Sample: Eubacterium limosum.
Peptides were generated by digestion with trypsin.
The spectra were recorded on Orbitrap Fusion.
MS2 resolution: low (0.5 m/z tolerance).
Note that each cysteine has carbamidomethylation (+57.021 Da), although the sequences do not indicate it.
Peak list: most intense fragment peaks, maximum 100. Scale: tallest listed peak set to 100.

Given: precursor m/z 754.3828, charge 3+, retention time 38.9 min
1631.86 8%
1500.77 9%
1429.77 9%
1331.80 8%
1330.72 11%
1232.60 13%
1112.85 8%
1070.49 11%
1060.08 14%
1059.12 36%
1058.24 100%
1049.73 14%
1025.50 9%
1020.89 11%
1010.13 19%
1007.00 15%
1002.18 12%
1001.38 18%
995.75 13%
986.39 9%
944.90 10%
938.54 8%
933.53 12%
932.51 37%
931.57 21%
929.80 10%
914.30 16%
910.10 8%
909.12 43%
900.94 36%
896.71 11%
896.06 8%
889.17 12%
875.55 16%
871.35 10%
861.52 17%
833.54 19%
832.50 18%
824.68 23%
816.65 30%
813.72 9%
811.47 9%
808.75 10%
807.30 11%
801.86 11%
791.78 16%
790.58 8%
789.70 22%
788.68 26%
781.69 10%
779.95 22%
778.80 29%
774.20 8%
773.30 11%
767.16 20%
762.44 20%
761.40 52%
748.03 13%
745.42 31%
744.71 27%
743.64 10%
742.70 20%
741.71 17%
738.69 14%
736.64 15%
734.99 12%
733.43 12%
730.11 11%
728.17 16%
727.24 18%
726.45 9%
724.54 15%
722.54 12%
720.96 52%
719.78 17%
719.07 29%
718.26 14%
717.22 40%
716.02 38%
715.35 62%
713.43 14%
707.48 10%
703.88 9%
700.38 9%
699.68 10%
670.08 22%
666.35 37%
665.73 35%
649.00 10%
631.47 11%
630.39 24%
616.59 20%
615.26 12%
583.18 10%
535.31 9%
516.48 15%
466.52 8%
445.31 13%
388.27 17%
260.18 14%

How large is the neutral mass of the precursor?
Result 2260.127 Da; calc: (m/z − 1.00728) × 3.

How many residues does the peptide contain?
22 residues in total.

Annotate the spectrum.
y_2	260.18
y_3	388.27
y_4	445.31
y_5	516.48
b_12(2+)	616.59
y_6	630.39
y_6+i	631.47
y_13(2+) or b_13(2+)	665.73
b_7-H2O	700.38
b_14(2+)	715.35
y_7	761.40
y_7+i	762.44
b_16(2+)	816.65
y_8	832.50
b_18(2+)	909.12
y_9	931.57
b_9	932.51
b_9+i	933.53
b_21(2+)	1058.24
b_13	1330.72
b_13+i	1331.80
b_14	1429.77
b_15	1500.77
b_16	1631.86

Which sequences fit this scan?
SGETEDVTIADLVVAMNAGQIK
How sure: 0.99

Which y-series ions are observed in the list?
y2, y3, y4, y5, y6, y7, y8 and y9.